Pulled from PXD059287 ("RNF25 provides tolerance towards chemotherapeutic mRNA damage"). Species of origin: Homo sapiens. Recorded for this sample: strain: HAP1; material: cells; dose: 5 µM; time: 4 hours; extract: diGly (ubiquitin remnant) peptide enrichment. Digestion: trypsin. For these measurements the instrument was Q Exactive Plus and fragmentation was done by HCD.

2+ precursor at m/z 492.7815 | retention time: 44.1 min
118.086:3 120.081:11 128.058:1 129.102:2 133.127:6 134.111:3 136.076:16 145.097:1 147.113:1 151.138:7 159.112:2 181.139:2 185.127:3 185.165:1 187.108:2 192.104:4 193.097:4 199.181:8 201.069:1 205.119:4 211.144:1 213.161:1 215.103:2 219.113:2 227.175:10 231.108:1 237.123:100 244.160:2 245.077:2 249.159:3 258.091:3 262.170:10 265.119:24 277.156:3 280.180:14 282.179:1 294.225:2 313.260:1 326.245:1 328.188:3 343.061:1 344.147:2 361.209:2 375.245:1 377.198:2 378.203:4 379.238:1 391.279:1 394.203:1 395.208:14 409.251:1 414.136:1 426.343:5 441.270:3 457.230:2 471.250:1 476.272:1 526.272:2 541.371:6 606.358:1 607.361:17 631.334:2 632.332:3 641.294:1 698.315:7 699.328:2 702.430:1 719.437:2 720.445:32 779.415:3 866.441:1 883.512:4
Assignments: 133.127 = y1-H2O, 134.111 = y1-NH3, 136.076 = immonium Y, 151.138 = y1, 185.165 = LV-CO internal, 187.108 = VD-CO internal, 199.181 = LL-CO internal, 213.161 = LV internal, 215.103 = VD internal, 227.175 = LL internal, 237.123 = a2, 245.077 = DE internal, 249.159 = YL-CO internal, 262.170 = y2-H2O, 265.119 = b2, 277.156 = YL internal, 280.180 = y2, 326.245 = LLV internal, 328.188 = LVD internal, 344.147 = VDE internal, 377.198 = y3-H2O, 378.203 = b3, 395.208 = y3, 441.270 = LLVD internal, 457.230 = LVDE internal, 607.361 = y5, 702.430 = y6-H2O, 720.445 = y6, 883.512 = y7
Leading candidate: TYLLVDEK[Label:2H(4)]
Confidence: 0.99
Lower-ranked matches: nothing close
Modifications: a SILAC label on K8
Formula: C45H69[2H]4N9O15
Monoisotopic mass: 983.5477 Da
Share of listed intensity explained: 75%
Cleavages seen: 6 of 7
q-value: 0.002
Protein: Exportin-4 (XPO4, Q9C0E2)
Neutral mass: 983.548 Da